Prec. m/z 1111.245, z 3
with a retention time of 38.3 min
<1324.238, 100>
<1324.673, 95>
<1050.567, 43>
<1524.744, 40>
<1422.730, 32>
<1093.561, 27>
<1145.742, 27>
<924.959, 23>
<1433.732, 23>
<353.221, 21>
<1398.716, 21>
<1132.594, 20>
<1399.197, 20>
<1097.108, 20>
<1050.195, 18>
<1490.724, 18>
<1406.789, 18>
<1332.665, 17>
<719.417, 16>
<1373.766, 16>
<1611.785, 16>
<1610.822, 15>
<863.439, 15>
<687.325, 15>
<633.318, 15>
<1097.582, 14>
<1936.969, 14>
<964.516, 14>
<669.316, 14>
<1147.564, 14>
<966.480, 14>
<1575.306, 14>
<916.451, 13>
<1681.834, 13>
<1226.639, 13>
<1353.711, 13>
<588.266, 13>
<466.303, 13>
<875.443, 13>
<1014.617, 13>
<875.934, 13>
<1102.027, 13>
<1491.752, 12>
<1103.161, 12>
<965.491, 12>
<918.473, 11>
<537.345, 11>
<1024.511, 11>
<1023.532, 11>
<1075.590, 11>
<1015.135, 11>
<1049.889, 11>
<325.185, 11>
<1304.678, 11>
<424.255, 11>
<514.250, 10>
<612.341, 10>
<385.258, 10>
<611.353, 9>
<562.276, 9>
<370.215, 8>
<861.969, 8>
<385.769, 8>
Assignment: IAPALAMGNC(+57.02)VVAKPSEVTPMTAYLLAQVC(+57.02)R
Confidence: 0.85
Close rivals: something else (confidence 0.15)
PTMs: carbamidomethylation on C10 and carbamidomethylation on C30
Formula: C145H243N39O42S4
Calculated monoisotopic mass: 3330.6961 Da
Matched intensity: 16%
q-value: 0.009
Protein's organism: Myxococcus xanthus
Observed mass: 3330.713 Da
Stretches of unproven order: I1-A4, G8-T19, P20-T22, A23-L26, Q28-R31
Explained peaks:
  1422.730 y12
  1093.561 y9
  1433.732 y26++
  353.221 b4
  1332.665 y24++
  633.318 y5
  466.303 b5
  537.345 b6
  1023.532 y18-H2O++
  562.276 y4

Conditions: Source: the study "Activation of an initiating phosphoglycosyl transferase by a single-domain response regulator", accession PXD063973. Source species: Myxococcus xanthus DK 1622. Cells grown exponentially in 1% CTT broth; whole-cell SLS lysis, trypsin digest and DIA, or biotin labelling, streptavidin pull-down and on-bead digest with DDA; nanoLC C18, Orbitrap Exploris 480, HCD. Recorded for this sample: strain: DK1622 background; material: cells. Digestion protease: trypsin. Mass spectrometer: Orbitrap Exploris 480. Fragmentation method: HCD.